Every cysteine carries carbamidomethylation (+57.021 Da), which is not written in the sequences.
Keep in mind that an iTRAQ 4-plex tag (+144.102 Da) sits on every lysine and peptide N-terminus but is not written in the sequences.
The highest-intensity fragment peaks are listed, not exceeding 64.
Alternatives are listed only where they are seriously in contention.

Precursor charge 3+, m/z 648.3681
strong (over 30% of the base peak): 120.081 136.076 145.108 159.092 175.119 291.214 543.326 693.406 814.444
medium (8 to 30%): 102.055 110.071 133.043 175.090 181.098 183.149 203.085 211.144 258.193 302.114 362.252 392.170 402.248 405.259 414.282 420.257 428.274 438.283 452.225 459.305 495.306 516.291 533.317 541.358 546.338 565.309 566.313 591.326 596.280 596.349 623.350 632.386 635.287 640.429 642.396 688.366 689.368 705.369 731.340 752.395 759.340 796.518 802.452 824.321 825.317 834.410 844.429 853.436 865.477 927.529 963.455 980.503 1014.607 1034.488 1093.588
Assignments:
m/z 102.055: imm E
m/z 110.071: imm H
m/z 120.081: imm F
m/z 145.108: tag ion
m/z 291.214: y1
m/z 428.274: y2
m/z 541.358: y3
m/z 546.338: y9-H2O^2+
m/z 591.326: b4
m/z 640.429: y4
m/z 705.369: b5
m/z 796.518: y6
m/z 834.410: b6
m/z 963.455: b7
m/z 1034.488: b8
Putative peptide: VFEANEEALGVVLHK
Confidence in the match: confident
Other candidates: nothing close
Mods: only the fixed ones; Theoretical neutral mass: 1942.0767 Da; Precursor mass error: +2.9 ppm; Intensity explained: 26%; Bonds covered: 10 of 14; Protein match: Mitochondrial import inner membrane translocase subunit TIM44 (Timm44, O35857); Location: 223-237; Species: Mus musculus; Precursor neutral mass: 1942.082 Da; Residues the ladder does not order: V1-A4, G10-V11

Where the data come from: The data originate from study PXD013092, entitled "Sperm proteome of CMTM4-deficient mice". Organism of origin: Mus musculus. Sample conditions: material: sperm; itraq mix: Cmtm4 knockout and wild type. The protease here was trypsin. Spectra were acquired on Q Exactive.